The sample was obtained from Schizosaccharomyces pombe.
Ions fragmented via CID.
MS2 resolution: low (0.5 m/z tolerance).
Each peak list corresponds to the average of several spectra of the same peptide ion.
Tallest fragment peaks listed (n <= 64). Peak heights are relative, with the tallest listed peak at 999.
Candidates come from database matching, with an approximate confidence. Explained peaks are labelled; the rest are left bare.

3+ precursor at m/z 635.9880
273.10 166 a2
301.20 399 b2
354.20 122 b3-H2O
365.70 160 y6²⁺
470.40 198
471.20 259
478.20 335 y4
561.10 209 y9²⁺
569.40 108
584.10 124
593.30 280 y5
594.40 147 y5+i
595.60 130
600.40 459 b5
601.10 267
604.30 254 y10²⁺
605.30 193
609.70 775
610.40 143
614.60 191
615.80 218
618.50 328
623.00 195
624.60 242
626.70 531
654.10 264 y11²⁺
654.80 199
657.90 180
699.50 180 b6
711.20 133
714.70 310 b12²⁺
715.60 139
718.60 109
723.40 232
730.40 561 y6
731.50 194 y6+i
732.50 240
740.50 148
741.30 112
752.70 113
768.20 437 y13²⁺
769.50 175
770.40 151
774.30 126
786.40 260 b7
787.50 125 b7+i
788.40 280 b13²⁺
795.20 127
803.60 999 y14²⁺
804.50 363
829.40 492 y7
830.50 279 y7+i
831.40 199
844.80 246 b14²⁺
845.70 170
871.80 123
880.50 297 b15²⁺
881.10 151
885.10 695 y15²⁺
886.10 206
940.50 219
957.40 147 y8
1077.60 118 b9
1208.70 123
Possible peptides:
1. HYALDVSYQVHDFLAK (99%)
Modifications: none
Elemental formula: C89H128N22O25
Matched intensity: 52%
Taxon: Schizosaccharomyces pombe